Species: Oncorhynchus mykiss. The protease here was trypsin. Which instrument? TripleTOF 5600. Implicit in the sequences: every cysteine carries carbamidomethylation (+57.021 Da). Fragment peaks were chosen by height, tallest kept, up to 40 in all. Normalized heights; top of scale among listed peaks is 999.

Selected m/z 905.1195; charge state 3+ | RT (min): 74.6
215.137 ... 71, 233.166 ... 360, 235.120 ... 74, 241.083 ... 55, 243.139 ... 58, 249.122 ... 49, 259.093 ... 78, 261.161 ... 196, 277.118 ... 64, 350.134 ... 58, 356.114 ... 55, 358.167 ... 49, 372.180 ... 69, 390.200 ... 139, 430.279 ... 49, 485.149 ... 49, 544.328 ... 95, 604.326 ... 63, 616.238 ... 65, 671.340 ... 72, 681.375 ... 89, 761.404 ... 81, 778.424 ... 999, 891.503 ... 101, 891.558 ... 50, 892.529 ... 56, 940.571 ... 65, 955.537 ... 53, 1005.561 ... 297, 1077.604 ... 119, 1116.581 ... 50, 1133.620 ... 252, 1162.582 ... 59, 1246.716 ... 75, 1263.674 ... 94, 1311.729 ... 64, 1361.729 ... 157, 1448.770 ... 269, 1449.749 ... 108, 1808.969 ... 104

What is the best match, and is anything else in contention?
LFELEEEDLFSDIQNLPHNAALR
Match probability: 0.99

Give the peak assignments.
- y4, 430.279
- y5, 544.328
- y6, 681.375
- y7, 778.424
- y8, 891.503
- y9, 1005.561
- y10, 1133.620
- y11, 1246.716
- y12, 1361.729
- y13, 1448.770
- y20++, 1162.582
- b2, 261.161
- b3, 390.200
- y7-NH3, 761.404
- y10-NH3, 1116.581
- a2, 233.166
- PH internal, 235.120
- EE-H2O internal, 241.083
- FE-CO internal, 249.122
- EE internal, 259.093
- FE internal, 277.118
- FSD internal, 350.134
- ELE internal, 372.180
- PHNAAL internal, 604.326

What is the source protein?
Uncharacterized protein (LOC110508136, A0A8C7TJP1), residues 280 to 302 (shared; other genes: 3).

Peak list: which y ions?
y4, y5, y6, y7, y8, y9, y10, y11, y12, y13 and y20.

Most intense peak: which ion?
The ion y7 accounts for m/z 778.424: the last 7 residues (PHNAALR), charge 1+.